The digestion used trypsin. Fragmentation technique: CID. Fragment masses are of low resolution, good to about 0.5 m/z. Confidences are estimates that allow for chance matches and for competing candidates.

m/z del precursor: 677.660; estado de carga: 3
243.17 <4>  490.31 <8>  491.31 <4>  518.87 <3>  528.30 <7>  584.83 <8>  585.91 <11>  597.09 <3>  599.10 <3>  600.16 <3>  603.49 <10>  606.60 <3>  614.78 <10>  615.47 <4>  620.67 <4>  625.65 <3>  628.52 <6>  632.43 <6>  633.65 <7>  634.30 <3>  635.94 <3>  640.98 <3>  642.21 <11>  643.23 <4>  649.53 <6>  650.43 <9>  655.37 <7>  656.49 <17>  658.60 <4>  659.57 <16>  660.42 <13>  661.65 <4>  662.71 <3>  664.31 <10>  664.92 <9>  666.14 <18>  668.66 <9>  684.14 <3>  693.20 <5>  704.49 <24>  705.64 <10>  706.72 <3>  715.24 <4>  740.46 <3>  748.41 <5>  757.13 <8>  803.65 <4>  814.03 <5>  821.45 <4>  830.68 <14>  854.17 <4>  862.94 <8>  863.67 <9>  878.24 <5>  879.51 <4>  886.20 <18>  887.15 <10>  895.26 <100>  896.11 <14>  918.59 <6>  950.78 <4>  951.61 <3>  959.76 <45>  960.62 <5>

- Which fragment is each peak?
  y15 2+ (895.26) | y16 2+ (959.76) | y6 (704.49) | y15-H2O 2+ (886.20) | y14 2+ (830.68) | y10 2+ (585.91) | y11 2+ (642.21) | b10 2+ (614.78) | y6 13C (705.64) | y5 (603.49) | b11 2+ (664.31) | y13 2+ (757.13) | y4 (490.31) | y9 2+ (528.30) | y8 (918.59) | b6 (748.41) | b2 (243.17) | y7 (803.65) | b15 2+ (879.51)

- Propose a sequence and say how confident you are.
  IEEM[Oxidation]QTIDHDVTISEVR
Probability: 0.99

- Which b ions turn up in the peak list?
  b2, b6, b10, b11 and b15.